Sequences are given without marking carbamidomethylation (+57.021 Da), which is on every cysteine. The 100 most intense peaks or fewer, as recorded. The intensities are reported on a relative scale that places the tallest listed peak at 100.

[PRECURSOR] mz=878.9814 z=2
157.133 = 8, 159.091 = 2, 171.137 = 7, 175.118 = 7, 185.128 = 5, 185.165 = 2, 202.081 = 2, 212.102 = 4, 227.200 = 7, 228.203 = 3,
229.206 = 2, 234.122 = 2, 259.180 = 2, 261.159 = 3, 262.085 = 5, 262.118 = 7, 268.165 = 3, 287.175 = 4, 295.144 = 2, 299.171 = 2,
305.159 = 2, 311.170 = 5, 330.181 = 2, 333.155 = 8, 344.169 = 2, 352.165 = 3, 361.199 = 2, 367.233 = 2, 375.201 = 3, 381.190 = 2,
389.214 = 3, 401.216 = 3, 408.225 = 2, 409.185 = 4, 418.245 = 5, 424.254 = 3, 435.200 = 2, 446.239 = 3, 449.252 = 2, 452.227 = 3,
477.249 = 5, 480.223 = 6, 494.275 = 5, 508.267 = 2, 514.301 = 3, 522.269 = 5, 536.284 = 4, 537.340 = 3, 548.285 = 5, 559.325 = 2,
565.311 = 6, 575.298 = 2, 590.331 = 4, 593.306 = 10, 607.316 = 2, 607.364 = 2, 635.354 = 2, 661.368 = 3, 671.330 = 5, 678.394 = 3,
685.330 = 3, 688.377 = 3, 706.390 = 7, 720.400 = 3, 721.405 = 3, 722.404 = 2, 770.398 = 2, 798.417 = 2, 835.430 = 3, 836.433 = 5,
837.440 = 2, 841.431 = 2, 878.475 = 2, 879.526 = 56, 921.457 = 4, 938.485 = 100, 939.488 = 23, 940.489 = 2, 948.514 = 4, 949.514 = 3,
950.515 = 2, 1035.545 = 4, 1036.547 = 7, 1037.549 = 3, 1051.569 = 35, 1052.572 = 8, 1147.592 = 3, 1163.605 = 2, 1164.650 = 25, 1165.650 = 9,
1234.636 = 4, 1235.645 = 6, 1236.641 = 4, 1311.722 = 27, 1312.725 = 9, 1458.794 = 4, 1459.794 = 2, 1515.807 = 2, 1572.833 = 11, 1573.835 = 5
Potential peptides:
1. AIGGFFLLPAVYFWR - 99%
Elemental formula: C91H125N19O17
Precursor error: -1.0 ppm
Share of listed intensity explained: 60%
Bonds covered: 13 of 14
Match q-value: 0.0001
Protein: RE54691p (Dmel\CG3803, Q9W1F5)
Position in protein: 136-150
Taxon: Drosophila melanogaster
Residues the ladder does not order: A1-I2
Assignments: 175.118 y1, 361.199 y2, 508.267 y3, 671.330 y4, 770.398 y5, 841.431 y6, 938.485 y7, 1051.569 y8, 1164.650 y9, 1311.722 y10, 1458.794 y11, 1515.807 y12, 1572.833 y13, 185.128 b2, 299.171 b4, 446.239 b5, 593.306 b6, 706.390 b7, 344.169 y2-17, 921.457 y7-17, 575.298 b6-18, 688.377 b7-18, 157.133 a2, 418.245 a5, 565.311 a6, 678.394 a7, 261.159 int FL, 262.118 int GGF, 268.165 int PAV, 295.144 int FF, 352.165 int GFF, 375.201 int IGGF, 408.225 int FFL, 409.185 int GGFF, 159.091 Imm-W, 939.488 y7 iso1, 940.489 y7 iso2, 1052.572 y8 iso1, 1165.650 y9 iso1, 1312.725 y10 iso1, 1459.794 y11 iso1, 1573.835 y13 iso1
Apparently also in the isolation window: TCPNVLILATSNLAQSIDLAFVDR (3+), giving 262.085 b2, 389.214 y3, 536.284 y4, 607.316 y5, 685.330 b6, 720.400 y6, 798.417 b7, 835.430 y7, 948.514 y8, 1035.545 y9, 1163.605 y10, 1234.636 y11

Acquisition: The origin of the sample is Drosophila melanogaster. Sample details: material: ovary; genotype: transgenic Zucchini-TurboID; treatment: bait: Zucchini-TurboID; extract: streptavidin-enriched biotinylated peptides. Proteolytic enzyme: trypsin. How were the spectra acquired? On Orbitrap Eclipse, using HCD.